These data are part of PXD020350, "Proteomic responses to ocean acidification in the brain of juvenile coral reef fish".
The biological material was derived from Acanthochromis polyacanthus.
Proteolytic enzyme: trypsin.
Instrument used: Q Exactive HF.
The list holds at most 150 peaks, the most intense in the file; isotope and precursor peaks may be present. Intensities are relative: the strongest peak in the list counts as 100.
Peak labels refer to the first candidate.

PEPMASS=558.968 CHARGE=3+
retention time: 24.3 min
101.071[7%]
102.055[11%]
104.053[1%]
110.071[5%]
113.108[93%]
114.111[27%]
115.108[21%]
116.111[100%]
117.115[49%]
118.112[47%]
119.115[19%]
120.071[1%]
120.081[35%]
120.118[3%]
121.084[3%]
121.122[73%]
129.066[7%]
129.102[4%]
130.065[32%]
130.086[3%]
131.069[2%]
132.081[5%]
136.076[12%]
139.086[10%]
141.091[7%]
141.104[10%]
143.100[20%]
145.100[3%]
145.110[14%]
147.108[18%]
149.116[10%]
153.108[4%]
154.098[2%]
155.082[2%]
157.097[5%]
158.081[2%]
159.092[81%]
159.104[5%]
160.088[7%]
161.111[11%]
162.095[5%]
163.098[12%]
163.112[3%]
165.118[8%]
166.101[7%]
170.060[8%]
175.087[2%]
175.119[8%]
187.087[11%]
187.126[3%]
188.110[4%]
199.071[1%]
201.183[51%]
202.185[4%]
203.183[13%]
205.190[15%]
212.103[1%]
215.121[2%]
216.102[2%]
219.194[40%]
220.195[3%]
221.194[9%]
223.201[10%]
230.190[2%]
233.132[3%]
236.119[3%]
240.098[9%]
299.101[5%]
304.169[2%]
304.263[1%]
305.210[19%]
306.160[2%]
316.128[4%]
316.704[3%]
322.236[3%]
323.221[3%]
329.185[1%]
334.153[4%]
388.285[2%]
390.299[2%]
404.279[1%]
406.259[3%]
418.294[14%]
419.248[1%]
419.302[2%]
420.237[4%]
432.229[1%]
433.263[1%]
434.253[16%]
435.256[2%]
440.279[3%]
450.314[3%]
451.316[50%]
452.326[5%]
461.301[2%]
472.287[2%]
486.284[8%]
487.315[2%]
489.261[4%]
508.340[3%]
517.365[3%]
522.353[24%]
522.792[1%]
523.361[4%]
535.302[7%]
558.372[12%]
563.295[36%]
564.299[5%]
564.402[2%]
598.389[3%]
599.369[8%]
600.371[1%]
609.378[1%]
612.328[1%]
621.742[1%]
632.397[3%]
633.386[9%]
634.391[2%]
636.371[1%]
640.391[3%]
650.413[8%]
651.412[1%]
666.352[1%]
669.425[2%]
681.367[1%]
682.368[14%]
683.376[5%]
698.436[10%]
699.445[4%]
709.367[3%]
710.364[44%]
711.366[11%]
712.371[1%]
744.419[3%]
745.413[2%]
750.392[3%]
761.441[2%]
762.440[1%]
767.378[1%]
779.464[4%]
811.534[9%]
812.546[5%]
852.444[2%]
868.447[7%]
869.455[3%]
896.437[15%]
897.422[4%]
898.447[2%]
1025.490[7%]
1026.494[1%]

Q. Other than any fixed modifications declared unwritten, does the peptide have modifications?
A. Yes, the following: an iTRAQ 8-plex tag on the N-terminus and an iTRAQ 8-plex tag on K8.

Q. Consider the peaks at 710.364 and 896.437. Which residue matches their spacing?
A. Spacing 186.073 -> tryptophan (W), residue mass 186.079.

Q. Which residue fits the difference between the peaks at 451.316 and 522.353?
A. Here the gap is 71.037, a match for alanine (A) with its residue mass of 71.037.

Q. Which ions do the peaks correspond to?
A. 451.32 [y1+] | 522.35 [y2+] | 650.41 [y3+] | 779.46 [y4+] | 434.25 [b1+] | 563.30 [b2+] | 710.36 [b3+] | 896.44 [b4+] | 1025.49 [b5+] | 632.40 [y3-H2O+] | 633.39 [y3-NH3+] | 761.44 [y4-H2O+] | 612.33 [y7-H2O++] | 406.26 [a1+] | 535.30 [a2+] | 682.37 [a3+] | 868.45 [a4+] | 101.07 [Imm-Q] | 102.06 [Imm-E] | 159.09 [Imm-W] | 305.21 [cleaved tag] | 113.11 [reporter] | 114.11 [reporter] | 115.11 [reporter] | 116.11 [reporter] | 117.12 [reporter] | 118.11 [reporter] | 119.12 [reporter] | 120.12 [reporter] | 121.12 [reporter] | 435.26 [b1+ M+1] | 523.36 [y2+ M+1] | 564.30 [b2+ M+1] | 634.39 [y3-NH3+ M+1] | 651.41 [y3+ M+1] | 683.38 [a3+ M+1] | 711.37 [b3+ M+1] | 712.37 [b3+ M+2] | 762.44 [y4-H2O+ M+1] | 869.46 [a4+ M+1] | 1026.49 [b5+ M+1]

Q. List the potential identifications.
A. (+304.21)-EEFWEQAK(+304.21), confident